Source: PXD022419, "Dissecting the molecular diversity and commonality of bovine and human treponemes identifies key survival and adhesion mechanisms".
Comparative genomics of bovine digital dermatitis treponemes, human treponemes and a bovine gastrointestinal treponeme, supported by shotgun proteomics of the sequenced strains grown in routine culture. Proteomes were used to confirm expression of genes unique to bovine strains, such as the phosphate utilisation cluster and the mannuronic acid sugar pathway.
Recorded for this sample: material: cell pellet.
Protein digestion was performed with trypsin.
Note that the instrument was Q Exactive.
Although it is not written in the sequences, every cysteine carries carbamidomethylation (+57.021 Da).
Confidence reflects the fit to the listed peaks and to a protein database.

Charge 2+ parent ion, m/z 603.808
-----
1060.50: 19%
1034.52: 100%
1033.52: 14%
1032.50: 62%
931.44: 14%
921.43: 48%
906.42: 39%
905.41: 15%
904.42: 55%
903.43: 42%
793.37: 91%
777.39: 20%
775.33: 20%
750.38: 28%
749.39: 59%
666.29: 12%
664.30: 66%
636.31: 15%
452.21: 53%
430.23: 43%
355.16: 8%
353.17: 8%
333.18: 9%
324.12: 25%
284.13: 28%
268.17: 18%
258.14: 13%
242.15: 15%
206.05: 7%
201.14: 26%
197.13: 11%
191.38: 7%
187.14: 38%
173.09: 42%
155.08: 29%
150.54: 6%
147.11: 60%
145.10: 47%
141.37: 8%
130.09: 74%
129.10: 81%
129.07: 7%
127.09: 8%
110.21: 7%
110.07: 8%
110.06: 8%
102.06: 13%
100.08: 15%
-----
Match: unassigned
Measured neutral mass: 1205.601 Da